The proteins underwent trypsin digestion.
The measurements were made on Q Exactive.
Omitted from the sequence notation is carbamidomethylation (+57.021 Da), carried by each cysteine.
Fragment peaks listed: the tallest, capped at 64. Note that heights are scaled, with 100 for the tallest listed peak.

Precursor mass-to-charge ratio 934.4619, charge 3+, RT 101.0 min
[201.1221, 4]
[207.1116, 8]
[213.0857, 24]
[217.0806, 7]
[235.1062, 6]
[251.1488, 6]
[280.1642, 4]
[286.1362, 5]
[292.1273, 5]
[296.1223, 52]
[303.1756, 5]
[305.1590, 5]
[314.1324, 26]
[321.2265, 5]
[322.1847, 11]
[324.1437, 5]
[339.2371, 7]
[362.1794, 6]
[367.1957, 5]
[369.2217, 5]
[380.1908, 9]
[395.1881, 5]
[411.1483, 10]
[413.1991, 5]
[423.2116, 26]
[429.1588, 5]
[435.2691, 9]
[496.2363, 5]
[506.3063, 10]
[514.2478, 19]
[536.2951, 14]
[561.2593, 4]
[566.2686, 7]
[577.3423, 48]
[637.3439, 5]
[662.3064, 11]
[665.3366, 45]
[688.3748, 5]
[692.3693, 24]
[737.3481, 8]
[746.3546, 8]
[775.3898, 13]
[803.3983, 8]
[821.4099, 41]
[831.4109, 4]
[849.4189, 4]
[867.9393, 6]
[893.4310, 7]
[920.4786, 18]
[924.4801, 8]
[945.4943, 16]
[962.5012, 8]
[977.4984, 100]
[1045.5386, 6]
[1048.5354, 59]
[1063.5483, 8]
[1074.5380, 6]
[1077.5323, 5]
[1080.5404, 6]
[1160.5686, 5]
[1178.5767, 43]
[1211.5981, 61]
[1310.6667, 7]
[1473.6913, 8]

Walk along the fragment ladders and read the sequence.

Precursor record: m/z 934.4619 | charge 3+ | neutral mass 2800.364 Da.

From the C-terminus, the y series, with water plus one proton (19.018) as its origin:
y2 322.1847: +303.1669 = perhaps F + R (order unknown)
y3 435.2691: +113.0844 = L/I
y4 506.3063: +71.0372 = A
y5 577.3423: +71.0360 = A
y6 692.3693: +115.0270 = D
y7 821.4099: +129.0406 = E
y8 920.4786: +99.0687 = V
y9 977.4984: +57.0198 = G
y10 1048.5354: +71.0370 = A
y11 1211.5981: +163.0627 = Y
y12 1310.6667: +99.0686 = V
From: last y ion; to: whole peptide (MH+); difference: 1490.70 = a gap, left open

In the b series, reading runs from the N-terminus and begins at a proton (1.007):
b(n) 423.2116: +422.2043 = a gap, left open
b(n) 536.2951: +113.0835 = L/I
b(n) 665.3366: +129.0415 = E
b(n) 849.4189: +184.0823 = perhaps P + S (order unknown)
b(n) 962.5012: +113.0823 = L/I
b(n) 1063.5483: +101.0471 = T
b(n) 1178.5767: +115.0284 = D

From b 1178.5767, y 1310.6667 and the neutral mass: 313.14 = a gap, left open

Putting the steps together: [gap 422.2043]LE[gap 184.0823]LTD[gap 313.14]VYAGVEDAAL[gap 303.1669]. This is not a full sequence. Read L as L or I.

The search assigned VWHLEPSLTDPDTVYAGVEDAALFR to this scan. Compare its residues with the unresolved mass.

Gap 422.2043 -> VWH (422.207)
Gap 184.0823 -> PS (184.085)
Gap 313.14 -> PDT (313.127)
Gap 303.1669 -> FR (303.170)
Its calculated mass is 2800.371 Da, and the precursor gives 2800.364.

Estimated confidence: high, 99%
Fragment annotation:
- 201.12: int(SL)
- 207.11: int(YA-CO)
- 213.09: int(DP)
- 217.08: int(TD)
- 235.11: int(YA)
- 251.15: int(HL)
- 286.14: int(GVE)
- 292.13: int(YAG)
- 296.12: int(EPS-H2O)
- 305.16: y(2)-NH3
- 314.13: int(EPS)
- 322.18: y(2)
- 324.14: int(WH)
- 362.18: int(HLE-H2O)
- 380.19: int(HLE)
- 413.20: int(PDTV)
- 423.21: b(3)
- 429.16: int(TDPD)
- 435.27: y(3)
- 506.31: y(4)
- 514.25: int(PSLTD)
- 536.30: b(4)
- 566.27: int(WHLE)
- 577.34: y(5)
- 637.34: a(5)
- 665.34: b(5)
- 692.37: y(6)
- 737.35: b(13)-H2O++
- 746.35: b(13)++
- 803.40: y(7)-H2O
- 821.41: y(7)
- 831.41: b(7)-H2O
- 849.42: b(7)
- 920.48: y(8)
- 962.50: b(8)
- 977.50: y(9)
- 1045.54: b(9)-H2O
- 1048.54: y(10)
- 1063.55: b(9)
- 1160.57: b(10)-H2O
- 1178.58: b(10)
- 1211.60: y(11)
- 1310.67: y(12)
- 1473.69: b(13)-H2O
Probable co-eluting peptide: KPIPGQNDLFETVTHGLPGSAMPSWEGILTEEQR [z=4] - y(2) 303.18, b(3) 339.24, y(4) 561.26, y(5) 662.31, y(6) 775.39, y(8) 945.49, y(9) 1074.54